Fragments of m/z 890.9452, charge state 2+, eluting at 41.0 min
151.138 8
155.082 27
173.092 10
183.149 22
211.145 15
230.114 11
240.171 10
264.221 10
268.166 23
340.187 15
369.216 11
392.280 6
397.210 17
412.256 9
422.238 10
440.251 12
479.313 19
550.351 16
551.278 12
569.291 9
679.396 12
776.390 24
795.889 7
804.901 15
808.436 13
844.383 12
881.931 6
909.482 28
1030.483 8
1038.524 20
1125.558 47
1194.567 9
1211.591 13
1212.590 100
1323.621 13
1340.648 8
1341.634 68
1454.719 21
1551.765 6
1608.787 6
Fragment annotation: 151.138 -> y1, 155.082 -> b2-H2O, 173.092 -> b2, 183.149 -> PL-CO internal, 211.145 -> PL internal, 230.114 -> b3, 264.221 -> y2, 268.166 -> GPL internal, 340.187 -> PLE internal, 392.280 -> y3, 397.210 -> GPLE internal, 412.256 -> a5, 422.238 -> b5-H2O, 440.251 -> b5, 479.313 -> y4, 550.351 -> y5, 551.278 -> b6-H2O, 569.291 -> b6, 679.396 -> y6, 776.390 -> y14^2, 795.889 -> y15-H2O^2, 804.901 -> y15^2, 808.436 -> y7, 881.931 -> precursor-H2O^2, 909.482 -> y8, 1038.524 -> y9, 1125.558 -> y10, 1212.590 -> y11, 1323.621 -> y12-H2O, 1341.634 -> y12, 1454.719 -> y13, 1551.765 -> y14, 1608.787 -> y15
Call: TAGPLESSETEEASQLK[+4.0251]
Probability: 99%
Mods: a SILAC label on K17 | Calculated monoisotopic mass: 1779.8676 Da | Precursor mass error: +4.6 ppm | Intensity explained: 90% | Bond coverage: 15 of 16 | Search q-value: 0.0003 | Protein match: Ribosome-binding protein 1 (RRBP1, Q9P2E9) | Organism: Homo sapiens | Measured neutral mass: 1779.876 Da

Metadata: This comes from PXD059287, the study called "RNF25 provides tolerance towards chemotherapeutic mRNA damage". Sample source (organism): Homo sapiens. Peptides were generated by digestion with trypsin. Spectra were acquired by HCD fragmentation; the instrument was Q Exactive Plus.